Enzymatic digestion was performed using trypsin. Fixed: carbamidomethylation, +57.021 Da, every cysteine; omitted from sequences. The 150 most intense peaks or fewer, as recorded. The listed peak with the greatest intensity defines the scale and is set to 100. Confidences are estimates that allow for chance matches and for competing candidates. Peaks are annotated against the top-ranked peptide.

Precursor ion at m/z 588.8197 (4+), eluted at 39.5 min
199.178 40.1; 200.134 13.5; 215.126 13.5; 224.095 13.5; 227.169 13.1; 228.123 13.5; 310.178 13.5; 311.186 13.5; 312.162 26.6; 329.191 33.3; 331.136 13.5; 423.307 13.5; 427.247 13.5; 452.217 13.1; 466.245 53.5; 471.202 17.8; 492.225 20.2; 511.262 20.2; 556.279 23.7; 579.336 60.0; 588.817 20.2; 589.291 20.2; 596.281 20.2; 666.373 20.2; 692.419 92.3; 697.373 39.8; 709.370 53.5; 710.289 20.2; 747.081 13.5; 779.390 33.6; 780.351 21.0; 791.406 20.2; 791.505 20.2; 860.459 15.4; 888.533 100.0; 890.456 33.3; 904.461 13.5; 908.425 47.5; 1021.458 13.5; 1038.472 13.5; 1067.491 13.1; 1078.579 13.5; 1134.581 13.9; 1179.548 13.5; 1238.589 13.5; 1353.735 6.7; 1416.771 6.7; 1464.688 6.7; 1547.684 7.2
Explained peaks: y(8)+ (888.53), y(6)+ (692.42), y(5)+ (579.34), y(4)+ (466.25), y(20)+++ (709.37), a(2)+ (199.18), y(3)+ (329.19), y(3)-NH3+ (312.16), precursor++++ (588.82), b(11)+ (1134.58), b(4)+ (427.25), y(17)-NH3++ (904.46), b(14)+ (1464.69)
Best match: ILEATAHAQAQLGCPVIIHPGR [highly likely]
Mods: only the fixed ones; Precursor error: -1.5 ppm; Residues whose order the peaks leave open: E3-A4, T5-Q11, L12-C14, P15-V16, P20-R22